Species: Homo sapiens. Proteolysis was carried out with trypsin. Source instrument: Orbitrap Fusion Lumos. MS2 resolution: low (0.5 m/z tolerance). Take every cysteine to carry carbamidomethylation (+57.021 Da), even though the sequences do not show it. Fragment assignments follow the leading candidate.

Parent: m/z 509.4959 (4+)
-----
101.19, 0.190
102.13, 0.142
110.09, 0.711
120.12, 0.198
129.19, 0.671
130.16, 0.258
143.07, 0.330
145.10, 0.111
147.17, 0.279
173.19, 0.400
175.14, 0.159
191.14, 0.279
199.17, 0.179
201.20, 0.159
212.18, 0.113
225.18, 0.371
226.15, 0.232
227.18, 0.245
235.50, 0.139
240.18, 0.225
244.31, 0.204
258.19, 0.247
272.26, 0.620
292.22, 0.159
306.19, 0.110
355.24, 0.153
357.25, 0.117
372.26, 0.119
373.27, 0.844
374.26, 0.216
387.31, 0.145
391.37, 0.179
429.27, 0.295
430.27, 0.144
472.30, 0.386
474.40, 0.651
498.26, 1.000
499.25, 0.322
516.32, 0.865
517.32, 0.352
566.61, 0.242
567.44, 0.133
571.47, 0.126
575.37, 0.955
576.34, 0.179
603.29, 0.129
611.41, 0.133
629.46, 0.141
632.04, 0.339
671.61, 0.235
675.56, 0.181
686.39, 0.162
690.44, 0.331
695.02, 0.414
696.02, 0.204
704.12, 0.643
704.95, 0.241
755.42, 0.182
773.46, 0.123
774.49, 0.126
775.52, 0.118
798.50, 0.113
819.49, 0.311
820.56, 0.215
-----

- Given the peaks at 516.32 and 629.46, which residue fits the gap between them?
  Delta = 113.14; match: leucine or isoleucine (L/I) (residue mass 113.08).

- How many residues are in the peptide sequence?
  Residue count: 19.

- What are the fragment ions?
  y1 147.17
y3 373.27
y4 474.40
y5 603.29
y6 690.44
y7 819.49
y10 2+ 575.37
y11 2+ 632.04
y12 2+ 675.56
y13 2+ 704.12
b2 225.18
b3 372.26
b4 429.27
b5 516.32
b6 629.46
b7 686.39
b8 773.46
b8 2+ 387.31
y1-H2O 129.19
y2-H2O 258.19
b5-H2O 498.26
b6-H2O 611.41
b8-H2O 755.42
imm H 110.09
imm F 120.12
y3 isotope 374.26
b5-H2O isotope 499.25
b5 isotope 517.32

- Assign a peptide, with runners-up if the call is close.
  HSFGSLGSLSDKESETPEK - very strong